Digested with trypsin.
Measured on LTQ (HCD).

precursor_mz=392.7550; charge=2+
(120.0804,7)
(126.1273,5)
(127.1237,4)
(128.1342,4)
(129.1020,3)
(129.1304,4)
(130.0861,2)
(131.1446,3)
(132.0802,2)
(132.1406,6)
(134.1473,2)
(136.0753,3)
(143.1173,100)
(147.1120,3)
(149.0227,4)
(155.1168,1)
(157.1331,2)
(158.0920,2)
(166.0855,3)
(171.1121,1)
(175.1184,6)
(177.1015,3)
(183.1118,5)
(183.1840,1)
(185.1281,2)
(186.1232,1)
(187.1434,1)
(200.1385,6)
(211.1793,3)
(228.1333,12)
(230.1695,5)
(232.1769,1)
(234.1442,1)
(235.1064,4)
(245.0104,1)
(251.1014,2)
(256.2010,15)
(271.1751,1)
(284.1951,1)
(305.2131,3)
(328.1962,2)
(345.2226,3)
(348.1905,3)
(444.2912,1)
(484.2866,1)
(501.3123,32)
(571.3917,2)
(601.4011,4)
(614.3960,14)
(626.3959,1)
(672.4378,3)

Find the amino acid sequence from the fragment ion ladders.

Given a precursor m/z of 392.7550 and a charge of 2+, the neutral mass equals 783.495 Da.

y ladder, starting at 19.018 for water plus a proton, read from the C-terminus:
y1 175.1184: +156.1006 = R
y3 345.2226: +170.1042 = a gap consistent with A + V, or G + L/I
y4 444.2912: +99.0686 = V
y5 501.3123: +57.0211 = G
y6 614.3960: +113.0837 = L/I
From the end of the y ladder to the whole peptide (MH+): 170.11 = L/I with the terminal +57.02

b ladder (N-terminus first), start = proton (1.007):
b1 171.1121: +170.1048 = L/I with the terminal +57.02
b2 284.1951: +113.0830 = L/I

Partial sequence: (cam)-LLGV[170.1042 Da]R. Read L as L or I.

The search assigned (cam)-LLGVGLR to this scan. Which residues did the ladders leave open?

The gap of 170.1042 is GL, calculated 170.106.
The peptide's calculated mass is 783.497 Da.

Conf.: good, 90%
Assigned peaks: 175.1184: y1 | 345.2226: y3 | 444.2912: y4 | 501.3123: y5 | 614.3960: y6 | 171.1121: b1 | 284.1951: b2 | 158.0920: y1-NH3 | 271.1751: y2-NH3 | 328.1962: y3-NH3 | 484.2866: y5-NH3 | 143.1173: a1 | 256.2010: a2